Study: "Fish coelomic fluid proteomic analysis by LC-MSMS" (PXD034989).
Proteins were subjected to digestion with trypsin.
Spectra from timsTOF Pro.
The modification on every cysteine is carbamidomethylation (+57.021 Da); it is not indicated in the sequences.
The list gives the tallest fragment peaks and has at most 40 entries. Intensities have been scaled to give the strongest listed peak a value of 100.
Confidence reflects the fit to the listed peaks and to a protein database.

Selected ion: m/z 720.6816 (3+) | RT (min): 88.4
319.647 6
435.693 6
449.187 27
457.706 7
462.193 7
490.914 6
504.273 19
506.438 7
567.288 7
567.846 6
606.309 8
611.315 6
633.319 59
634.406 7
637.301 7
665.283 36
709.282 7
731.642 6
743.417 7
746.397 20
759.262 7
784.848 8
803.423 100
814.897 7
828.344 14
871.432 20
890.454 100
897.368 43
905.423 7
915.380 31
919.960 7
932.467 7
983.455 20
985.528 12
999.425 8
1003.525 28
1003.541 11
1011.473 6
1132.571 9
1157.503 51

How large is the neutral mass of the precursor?
In daltons, 2159.023, from (m/z − 1.00728) × 3.

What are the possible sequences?
DHSPDLYSLELSGLEELSR
Probability correct: 99%

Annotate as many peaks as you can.
b8-H2O++ = 449.187, y4 = 504.273, y5 = 633.319, b6 = 665.283, y6 = 746.397, y7 = 803.423, b7 = 828.344, y8 = 890.454, b8-H2O = 897.368, b8 = 915.380, y9-H2O = 985.528, y9 = 1003.541, y10 = 1132.571, b10 = 1157.503